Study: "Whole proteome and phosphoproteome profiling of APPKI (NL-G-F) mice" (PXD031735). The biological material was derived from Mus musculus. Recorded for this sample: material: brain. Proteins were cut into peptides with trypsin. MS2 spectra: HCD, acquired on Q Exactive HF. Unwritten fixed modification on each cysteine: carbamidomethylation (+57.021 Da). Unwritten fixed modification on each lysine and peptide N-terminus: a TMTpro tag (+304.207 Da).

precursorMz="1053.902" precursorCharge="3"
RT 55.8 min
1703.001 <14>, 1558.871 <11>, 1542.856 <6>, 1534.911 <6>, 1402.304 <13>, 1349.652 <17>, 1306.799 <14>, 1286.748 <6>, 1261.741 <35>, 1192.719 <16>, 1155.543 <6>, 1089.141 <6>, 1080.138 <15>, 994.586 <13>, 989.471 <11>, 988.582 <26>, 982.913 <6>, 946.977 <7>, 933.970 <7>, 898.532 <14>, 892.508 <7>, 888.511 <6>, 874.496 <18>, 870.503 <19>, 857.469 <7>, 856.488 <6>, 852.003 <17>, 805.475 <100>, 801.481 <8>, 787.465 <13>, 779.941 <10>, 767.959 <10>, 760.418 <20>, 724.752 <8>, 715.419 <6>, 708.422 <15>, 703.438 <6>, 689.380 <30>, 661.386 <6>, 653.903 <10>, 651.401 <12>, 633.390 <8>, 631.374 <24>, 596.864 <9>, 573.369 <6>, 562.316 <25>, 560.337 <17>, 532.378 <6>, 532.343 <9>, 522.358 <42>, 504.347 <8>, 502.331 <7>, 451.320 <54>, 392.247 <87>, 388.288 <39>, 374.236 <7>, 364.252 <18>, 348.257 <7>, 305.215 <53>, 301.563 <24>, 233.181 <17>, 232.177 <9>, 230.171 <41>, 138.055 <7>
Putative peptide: SPAEAKS(+79.97)PAEVKS(+79.97)PGEAK (99%)
Modifications: phosphorylation on S7 and phosphorylation on S13
Formula: C108[13C]28H229N25[15N]8O46P2
Backbone bonds with an ion: 10 of 17
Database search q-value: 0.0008
Species: Mus musculus
Residues the ladder does not order: P2-A3, S7-S13
Peak labels: y5 (805.475), b1 (392.247), y1 (451.320), whole tag (305.215), y2 (522.358), b7-H3PO4 (1261.741), b4 (689.380), b7-H3PO4²⁺ (631.374), b5 (760.418), a1 (364.252), y6-H3PO4 (874.496), b3 (560.337), y11-H3PO4²⁺ (852.003), b6 (1192.719), y4 (708.422), y11-H3PO4 (1703.001), y7-H3PO4 (1306.799), y5-H2O (787.465), y3 (651.401), b10-H3PO4 (1558.871), b10-H3PO4²⁺ (779.941), y7-H3PO4²⁺ (653.903), y9-H3PO4²⁺ (767.959), a3 (532.343), b6²⁺ (596.864), int. PAEAK (801.481), y2-H2O (504.347), y3-H2O (633.390), y9-H3PO4 (1534.911), a4 (661.386), y8-H3PO4²⁺ (703.438), int. VK (532.378), b9-H3PO4²⁺ (715.419)